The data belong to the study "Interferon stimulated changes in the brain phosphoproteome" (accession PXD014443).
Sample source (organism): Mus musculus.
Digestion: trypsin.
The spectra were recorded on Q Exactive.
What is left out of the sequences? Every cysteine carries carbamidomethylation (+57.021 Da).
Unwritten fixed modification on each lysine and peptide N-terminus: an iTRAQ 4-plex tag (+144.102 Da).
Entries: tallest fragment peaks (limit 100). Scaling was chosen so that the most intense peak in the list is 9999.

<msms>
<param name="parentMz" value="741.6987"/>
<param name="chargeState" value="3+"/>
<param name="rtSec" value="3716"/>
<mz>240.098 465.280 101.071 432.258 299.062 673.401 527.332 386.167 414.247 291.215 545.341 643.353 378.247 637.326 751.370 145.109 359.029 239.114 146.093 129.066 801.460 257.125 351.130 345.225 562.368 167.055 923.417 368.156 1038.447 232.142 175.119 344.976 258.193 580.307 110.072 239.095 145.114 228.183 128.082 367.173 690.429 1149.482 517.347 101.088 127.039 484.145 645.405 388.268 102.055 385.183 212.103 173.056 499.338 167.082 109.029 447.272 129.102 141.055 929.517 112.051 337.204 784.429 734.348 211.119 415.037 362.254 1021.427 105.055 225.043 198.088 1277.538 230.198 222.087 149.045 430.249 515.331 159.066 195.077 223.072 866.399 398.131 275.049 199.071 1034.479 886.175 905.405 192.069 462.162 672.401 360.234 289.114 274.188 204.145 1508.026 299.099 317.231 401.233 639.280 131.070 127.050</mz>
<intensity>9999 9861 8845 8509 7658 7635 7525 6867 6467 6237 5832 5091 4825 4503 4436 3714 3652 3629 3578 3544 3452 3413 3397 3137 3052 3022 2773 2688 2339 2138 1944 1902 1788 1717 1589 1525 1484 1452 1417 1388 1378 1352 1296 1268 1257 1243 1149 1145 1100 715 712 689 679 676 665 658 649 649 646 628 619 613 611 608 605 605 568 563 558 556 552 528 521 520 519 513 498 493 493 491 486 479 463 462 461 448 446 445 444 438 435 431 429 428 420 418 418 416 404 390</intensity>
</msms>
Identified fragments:
imm. Q 101.071
whole tag 145.109
int DG 173.056
a1 204.145
b1 232.142
int QQ 257.125
y1-NH3 274.188
y1 291.215
a2 317.231
b2 345.225
y2-H2O 360.234
y2 378.247
int QQQ 385.183
b3-H2O 414.247
b3 432.258
y3-H2O 447.272
y3 465.280
a4 517.347
b4-H2O 527.332
b4 545.341
y4 580.307
y5 637.326
a5 645.405
b5 673.401
y6-NH3 734.348
y6 751.370
b6-NH3 784.429
b6 801.460
y7 866.399
y8-H2O 905.405
y8 923.417
b7 929.517
y9-NH3 1021.427
y9 1038.447
y10-NH3 1149.482
y11-NH3 1277.538
Match: SLSLQQQQQDGDNGDSSK [confident, 99%]
Elemental formula: C83[13C]6H147N27[15N]2O37 | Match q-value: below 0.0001 | Protein match: Ubiquitin carboxyl-terminal hydrolase 47 (Usp47, Q8BY87) | Location: 882-899 | Precursor neutral mass: 2222.074 Da | Order not shown by the fragments: none